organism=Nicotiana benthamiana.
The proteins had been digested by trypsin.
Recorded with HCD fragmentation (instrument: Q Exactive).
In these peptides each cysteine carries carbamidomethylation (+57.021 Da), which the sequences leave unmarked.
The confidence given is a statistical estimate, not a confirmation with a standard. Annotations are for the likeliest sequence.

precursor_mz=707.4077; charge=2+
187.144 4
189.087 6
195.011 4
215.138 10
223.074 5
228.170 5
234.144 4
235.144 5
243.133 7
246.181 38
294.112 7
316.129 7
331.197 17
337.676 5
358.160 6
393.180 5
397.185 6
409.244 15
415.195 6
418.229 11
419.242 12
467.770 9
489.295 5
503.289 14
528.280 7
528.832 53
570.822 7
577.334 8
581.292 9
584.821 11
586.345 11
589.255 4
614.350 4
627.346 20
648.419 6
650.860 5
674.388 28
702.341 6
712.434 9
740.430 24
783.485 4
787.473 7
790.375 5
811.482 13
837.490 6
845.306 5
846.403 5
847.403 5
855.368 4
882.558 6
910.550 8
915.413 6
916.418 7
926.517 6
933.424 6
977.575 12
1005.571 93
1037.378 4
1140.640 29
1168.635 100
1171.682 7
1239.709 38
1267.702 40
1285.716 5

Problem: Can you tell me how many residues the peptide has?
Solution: Residues: 12.

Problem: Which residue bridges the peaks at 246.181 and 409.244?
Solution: The two peaks differ by 163.063; this matches tyrosine (Y), residue mass 163.063.

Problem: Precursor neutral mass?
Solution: It comes to 1412.801 Da, via (m/z − 1.00728) × 2.

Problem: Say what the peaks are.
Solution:
246.181,y2
409.244,y3
577.334,y5
674.388,y6
787.473,y7
528.832,y9++
1171.682,y10
586.345,y10++
650.860,y11++
243.133,b2
358.160,b3
627.346,b5
740.430,b6
837.490,b7
419.242,b7++
467.770,b8++
1005.571,b9
503.289,b9++
1168.635,b10
584.821,b10++
1267.702,b11
228.170,y2-H2O
215.138,a2
712.434,a6
977.575,a9
1140.640,a10
1239.709,a11
528.280,PPAYV internal

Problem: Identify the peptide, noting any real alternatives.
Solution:
1. LEDLRIPPAYVK, 0.99

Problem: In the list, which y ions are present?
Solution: y2, y3, y5, y6, y7, y9, y10 and y11.